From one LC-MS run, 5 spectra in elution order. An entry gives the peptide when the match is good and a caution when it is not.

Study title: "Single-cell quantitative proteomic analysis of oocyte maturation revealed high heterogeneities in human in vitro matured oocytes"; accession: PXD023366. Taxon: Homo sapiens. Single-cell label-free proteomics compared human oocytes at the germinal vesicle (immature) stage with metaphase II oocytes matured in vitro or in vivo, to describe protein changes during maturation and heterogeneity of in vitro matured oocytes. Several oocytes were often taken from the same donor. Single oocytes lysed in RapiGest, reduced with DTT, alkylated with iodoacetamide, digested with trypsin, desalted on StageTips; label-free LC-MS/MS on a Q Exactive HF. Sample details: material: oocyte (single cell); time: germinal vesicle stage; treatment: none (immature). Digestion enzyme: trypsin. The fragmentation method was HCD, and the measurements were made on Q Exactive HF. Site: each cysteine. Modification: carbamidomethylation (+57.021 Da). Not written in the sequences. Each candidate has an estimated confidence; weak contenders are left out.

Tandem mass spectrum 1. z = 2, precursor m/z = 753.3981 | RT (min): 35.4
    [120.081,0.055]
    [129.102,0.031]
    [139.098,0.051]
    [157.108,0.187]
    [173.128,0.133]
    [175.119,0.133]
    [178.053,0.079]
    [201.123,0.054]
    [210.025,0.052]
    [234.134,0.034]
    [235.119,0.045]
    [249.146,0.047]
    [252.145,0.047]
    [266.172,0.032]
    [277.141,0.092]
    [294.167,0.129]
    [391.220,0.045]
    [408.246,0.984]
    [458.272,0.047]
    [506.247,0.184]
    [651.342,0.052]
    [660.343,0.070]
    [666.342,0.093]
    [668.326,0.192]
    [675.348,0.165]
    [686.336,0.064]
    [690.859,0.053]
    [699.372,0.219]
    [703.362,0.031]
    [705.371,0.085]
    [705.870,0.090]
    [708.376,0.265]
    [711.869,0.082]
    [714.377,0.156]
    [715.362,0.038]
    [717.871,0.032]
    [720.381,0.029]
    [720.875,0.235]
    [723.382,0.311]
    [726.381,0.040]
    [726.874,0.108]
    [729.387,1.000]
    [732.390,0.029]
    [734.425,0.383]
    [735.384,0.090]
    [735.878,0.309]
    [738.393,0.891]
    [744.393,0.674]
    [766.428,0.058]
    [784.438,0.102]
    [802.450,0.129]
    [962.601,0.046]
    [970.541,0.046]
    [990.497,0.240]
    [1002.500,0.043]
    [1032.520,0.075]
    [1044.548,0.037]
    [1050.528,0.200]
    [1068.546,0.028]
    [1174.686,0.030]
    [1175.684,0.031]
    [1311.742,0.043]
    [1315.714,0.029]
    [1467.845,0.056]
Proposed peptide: RHPDYSVVLLLR, carrying a calcium ion in place of two protons (+37.947 Da) at an undetermined site
Confidence in the match: 40%
Alternatives: none found
Marked peaks: 175.119 y1, 962.601 y8, 675.348 y11++, 294.167 b2, 391.220 b3, 666.342 b11++, 157.108 y1-H2O, 277.141 b2-NH3, 266.172 a2, 744.393 prec-H2O++

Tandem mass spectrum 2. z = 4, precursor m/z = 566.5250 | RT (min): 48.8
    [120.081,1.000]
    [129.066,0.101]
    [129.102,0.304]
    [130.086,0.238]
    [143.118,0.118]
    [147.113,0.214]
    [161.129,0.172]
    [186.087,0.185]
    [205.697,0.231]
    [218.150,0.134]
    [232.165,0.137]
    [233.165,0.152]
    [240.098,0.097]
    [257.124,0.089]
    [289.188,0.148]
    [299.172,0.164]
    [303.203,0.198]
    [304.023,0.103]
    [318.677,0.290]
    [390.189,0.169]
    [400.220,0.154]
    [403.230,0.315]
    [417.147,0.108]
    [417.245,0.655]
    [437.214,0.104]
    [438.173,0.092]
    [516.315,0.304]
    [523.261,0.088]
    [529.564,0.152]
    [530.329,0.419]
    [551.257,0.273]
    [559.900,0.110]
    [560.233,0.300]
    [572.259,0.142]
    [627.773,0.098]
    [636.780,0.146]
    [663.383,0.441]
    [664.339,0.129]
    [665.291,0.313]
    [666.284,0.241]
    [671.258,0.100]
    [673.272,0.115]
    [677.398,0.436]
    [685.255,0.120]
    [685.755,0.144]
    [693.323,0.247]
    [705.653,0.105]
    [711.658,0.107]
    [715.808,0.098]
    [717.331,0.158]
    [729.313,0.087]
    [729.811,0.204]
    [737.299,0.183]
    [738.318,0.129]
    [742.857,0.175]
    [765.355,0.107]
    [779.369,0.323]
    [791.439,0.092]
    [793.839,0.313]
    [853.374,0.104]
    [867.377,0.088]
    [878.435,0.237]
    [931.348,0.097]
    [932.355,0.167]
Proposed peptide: LGEHNIEVLEGNEQFINAAK with a potassium ion in place of a proton (+37.956 Da); the site is not settled
Confidence in the match: 90%
Alternatives: none found
Marked peaks: 147.113 y1, 218.150 y2, 289.188 y3, 403.230 y4, 516.315 y5, 663.383 y6, 791.439 y7, 717.331 y19+++, 437.214 b4, 551.257 b5, 664.339 b6, 129.102 y1-H2O, 130.086 y1-NH3, 143.118 a2, 523.261 a5, 257.124 internal NAA, 299.172 internal INA, 438.173 internal GEHN, 120.081 imm. F

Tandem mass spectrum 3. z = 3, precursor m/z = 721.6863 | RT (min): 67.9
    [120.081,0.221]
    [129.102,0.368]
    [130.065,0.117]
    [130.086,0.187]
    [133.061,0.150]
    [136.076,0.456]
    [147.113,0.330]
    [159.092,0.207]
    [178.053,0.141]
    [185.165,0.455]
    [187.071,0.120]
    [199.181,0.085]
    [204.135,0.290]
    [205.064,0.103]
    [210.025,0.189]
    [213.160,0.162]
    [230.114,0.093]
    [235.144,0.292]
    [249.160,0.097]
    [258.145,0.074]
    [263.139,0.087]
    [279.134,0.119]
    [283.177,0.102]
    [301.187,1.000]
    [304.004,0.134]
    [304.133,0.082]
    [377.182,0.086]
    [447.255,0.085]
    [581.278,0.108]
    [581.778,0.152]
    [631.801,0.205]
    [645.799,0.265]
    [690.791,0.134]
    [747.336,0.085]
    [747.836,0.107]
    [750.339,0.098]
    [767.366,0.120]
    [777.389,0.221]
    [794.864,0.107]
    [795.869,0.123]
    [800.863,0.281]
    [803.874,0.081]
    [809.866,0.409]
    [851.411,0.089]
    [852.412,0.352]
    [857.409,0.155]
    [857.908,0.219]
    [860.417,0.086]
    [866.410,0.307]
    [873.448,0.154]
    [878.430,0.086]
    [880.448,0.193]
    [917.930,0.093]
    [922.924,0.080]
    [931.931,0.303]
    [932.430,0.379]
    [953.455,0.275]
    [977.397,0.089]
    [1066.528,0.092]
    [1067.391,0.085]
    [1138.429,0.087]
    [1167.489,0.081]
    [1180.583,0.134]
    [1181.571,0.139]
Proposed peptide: SGLGELILPENEPGSSIMPGK, carrying a potassium ion in place of a proton (+37.956 Da) at an undetermined site
Confidence in the match: 40%
Alternatives: none found
Marked peaks: 147.113 y1, 204.135 y2, 301.187 y3, 873.448 y9, 690.791 y13++, 747.336 y14++, 803.874 y15++, 860.417 y16++, 953.455 y18++, 258.145 b3, 129.102 y1-H2O, 130.086 y1-NH3, 283.177 y3-H2O, 794.864 y15-H2O++, 851.411 y16-H2O++, 747.836 y14++ M+1

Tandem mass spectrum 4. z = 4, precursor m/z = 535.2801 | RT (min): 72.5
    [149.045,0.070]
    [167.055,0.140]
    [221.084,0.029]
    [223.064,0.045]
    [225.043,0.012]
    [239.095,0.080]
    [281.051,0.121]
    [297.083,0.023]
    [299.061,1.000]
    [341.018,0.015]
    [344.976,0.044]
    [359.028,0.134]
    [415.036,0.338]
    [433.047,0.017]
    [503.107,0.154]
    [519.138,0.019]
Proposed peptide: no confident match

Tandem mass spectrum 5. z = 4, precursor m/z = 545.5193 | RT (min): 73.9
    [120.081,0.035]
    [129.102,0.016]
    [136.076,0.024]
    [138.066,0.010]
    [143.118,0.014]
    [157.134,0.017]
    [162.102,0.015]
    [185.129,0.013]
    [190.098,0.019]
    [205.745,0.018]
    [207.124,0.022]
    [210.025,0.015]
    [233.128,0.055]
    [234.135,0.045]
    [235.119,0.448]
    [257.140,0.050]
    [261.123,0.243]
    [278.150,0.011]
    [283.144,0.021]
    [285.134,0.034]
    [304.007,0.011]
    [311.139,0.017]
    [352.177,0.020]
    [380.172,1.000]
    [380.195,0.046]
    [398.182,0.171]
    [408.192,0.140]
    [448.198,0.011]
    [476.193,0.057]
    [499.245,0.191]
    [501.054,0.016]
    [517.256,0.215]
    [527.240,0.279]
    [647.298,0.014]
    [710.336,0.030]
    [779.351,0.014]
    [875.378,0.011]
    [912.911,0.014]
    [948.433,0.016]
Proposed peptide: VAIAALEVLEEENLAENADK + a potassium ion in place of a proton (+37.956 Da) (site open)
Confidence in the match: 40%
Alternatives: none found
Marked peaks: 647.298 y6, 912.911 y16++, 948.433 y17++, 129.102 y1-H2O, 143.118 a2